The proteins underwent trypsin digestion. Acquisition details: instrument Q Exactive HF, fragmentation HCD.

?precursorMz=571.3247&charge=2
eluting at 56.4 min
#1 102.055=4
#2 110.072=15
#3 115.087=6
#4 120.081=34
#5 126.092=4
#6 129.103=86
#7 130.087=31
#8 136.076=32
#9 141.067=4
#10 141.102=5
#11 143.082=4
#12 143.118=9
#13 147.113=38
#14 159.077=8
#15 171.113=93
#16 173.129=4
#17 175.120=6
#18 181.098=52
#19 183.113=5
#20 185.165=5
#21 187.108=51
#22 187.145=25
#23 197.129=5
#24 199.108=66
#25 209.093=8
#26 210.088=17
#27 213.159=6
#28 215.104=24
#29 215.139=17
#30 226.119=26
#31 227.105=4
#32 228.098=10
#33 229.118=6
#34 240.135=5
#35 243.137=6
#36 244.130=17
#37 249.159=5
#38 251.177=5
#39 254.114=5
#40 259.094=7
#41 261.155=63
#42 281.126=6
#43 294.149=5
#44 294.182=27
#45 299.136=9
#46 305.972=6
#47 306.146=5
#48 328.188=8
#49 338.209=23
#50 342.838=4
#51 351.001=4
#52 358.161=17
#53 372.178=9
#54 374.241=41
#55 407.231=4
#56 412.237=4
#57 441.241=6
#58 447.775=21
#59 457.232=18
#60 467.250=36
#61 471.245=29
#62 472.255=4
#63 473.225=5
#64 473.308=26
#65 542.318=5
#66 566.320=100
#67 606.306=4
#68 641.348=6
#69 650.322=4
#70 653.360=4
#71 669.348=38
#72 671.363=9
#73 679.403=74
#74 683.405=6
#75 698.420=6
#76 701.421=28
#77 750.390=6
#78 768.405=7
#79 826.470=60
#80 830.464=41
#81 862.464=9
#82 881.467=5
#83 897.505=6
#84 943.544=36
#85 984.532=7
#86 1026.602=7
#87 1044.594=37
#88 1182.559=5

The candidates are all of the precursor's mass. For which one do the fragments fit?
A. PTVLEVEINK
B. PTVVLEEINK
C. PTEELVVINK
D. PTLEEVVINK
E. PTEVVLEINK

Choice D (PTLEEVVINK). Count of matched b and y ions: 7 for A, 7 for B, 9 for C, 12 for D and 7 for E.

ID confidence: 99%
Peak assignments: 102.055 -> immonium E, 129.103 -> y1-18, 130.087 -> y1-17, 147.113 -> y1, 171.113 -> a2, 181.098 -> b2-18, 185.165 -> internal VI-28, 187.145 -> internal TL-28, 197.129 -> internal TL-18, 199.108 -> b2, 213.159 -> internal VI, 215.139 -> internal TL, 229.118 -> internal EV, 244.130 -> y2-17, 259.094 -> internal EE, 261.155 -> y2, 294.182 -> b3-18, 328.188 -> internal EVV, 358.161 -> internal EEV, 372.178 -> internal LEE, 374.241 -> y3, 441.241 -> b4, 457.232 -> internal EEVV, 471.245 -> internal LEEV, 473.225 -> internal TLEE, 473.308 -> y4, 641.348 -> a6, 669.348 -> b6, 683.405 -> y6-18, 701.421 -> y6, 768.405 -> b7, 830.464 -> y7, 943.544 -> y8, 1044.594 -> y9